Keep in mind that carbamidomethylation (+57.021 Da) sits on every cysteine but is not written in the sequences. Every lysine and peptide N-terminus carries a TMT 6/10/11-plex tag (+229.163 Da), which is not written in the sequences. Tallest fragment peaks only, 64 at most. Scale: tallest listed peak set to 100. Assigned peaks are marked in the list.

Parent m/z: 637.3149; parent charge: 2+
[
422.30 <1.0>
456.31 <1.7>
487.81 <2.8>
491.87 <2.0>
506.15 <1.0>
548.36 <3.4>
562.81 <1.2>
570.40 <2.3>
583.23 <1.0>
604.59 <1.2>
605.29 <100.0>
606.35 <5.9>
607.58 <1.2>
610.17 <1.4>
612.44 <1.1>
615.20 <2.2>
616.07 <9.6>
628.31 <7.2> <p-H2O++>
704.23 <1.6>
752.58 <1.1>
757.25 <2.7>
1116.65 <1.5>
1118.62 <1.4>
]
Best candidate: M(ox)YQLTCGR 0.60

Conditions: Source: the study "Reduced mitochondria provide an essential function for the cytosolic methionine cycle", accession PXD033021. The sample originates from Paratrimastix pyriformis. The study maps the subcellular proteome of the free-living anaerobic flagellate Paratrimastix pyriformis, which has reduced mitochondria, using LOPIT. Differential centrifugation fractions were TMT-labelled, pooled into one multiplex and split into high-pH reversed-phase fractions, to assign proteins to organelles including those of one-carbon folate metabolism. Sample details: material: cells; tmt channels: differential centrifugation subcellular fractions (LOPIT). The digest was prepared with trypsin. Mass spectrometer Orbitrap Fusion, fragmentation CID. Fragment m/z values are accurate only to about 0.5.